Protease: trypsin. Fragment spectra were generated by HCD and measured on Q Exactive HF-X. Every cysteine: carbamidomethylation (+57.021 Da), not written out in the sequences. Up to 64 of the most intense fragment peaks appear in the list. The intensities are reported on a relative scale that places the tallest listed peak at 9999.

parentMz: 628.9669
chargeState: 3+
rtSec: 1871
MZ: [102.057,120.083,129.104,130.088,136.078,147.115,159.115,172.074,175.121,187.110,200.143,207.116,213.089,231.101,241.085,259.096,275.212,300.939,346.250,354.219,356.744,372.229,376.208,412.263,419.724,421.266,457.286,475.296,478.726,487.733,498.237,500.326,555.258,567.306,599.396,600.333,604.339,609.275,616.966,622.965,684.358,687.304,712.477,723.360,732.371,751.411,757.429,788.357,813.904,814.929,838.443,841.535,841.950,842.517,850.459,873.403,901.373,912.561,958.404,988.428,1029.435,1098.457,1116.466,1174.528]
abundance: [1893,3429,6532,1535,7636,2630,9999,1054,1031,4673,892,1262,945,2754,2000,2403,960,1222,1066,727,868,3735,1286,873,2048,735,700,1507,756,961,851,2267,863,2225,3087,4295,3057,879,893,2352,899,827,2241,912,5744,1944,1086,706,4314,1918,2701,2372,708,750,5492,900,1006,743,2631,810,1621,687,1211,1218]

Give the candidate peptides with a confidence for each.
EEYPREDGASFEEAKK
ID confidence: almost certain
Alternative assignments: none found

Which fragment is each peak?
136.078,immonium Y
129.104,y_1-H2O
732.371,y_13++
813.904,y_14++
120.083,immonium F
604.339,y_5
231.101,a_2
838.443,y_7
958.404,b_8-H2O
147.115,y_1
259.096,b_2
622.965,precursor-H2O+++
419.724,y_7++
241.085,b_2-H2O
751.411,y_6
102.057,a_1
1029.435,b_9-H2O
130.088,y_1-NH3
475.296,y_4
376.208,y_6++
1116.466,b_10-H2O
346.250,y_3
275.212,y_2
723.360,y_13-H2O++
200.143,int. AK
555.258,int. PREDG
498.237,int. PRED
457.286,y_4-H2O
Likely also present: SVADKQEDTAEIVKGPAK, charge 3, m/z 629.34; its peaks: b_2 187.110, y_4 372.229, y_5 500.326, y_6 599.396, b_8 873.403, y_9 912.561